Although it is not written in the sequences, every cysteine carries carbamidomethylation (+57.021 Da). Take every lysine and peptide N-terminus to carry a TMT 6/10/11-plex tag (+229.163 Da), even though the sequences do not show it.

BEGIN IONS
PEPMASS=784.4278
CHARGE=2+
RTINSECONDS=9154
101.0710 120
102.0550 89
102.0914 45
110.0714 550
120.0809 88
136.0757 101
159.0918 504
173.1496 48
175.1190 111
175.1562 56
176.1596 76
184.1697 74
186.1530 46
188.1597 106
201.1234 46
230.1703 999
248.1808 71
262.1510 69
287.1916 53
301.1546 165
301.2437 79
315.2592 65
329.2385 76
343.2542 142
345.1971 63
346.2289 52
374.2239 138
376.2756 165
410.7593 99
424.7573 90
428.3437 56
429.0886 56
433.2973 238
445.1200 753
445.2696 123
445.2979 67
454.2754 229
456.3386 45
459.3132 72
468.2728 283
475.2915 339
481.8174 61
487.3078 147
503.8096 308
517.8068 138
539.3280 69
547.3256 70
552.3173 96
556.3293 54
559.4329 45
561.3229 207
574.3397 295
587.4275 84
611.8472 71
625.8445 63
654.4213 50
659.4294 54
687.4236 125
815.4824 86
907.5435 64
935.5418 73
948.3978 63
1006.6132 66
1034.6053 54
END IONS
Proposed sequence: KTCSVSEWI (0.35)
Peak annotations:
587.4275 b1
935.5418 b4
468.2728 b4 2+
1034.6053 b5
517.8068 b5 2+
561.3229 b6 2+
625.8445 b7 2+
552.3173 b6-H2O 2+
559.4329 a1
907.5435 a4
1006.6132 a5
102.0550 imm E
159.0918 imm W
230.1703 whole tag

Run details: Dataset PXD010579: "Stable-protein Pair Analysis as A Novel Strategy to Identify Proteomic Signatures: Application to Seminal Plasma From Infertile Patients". This sample is of Homo sapiens origin. Sample details: material: seminal plasma. Enzymatic digestion was performed using trypsin. The fragmentation method was HCD, and the measurements were made on LTQ Orbitrap Velos.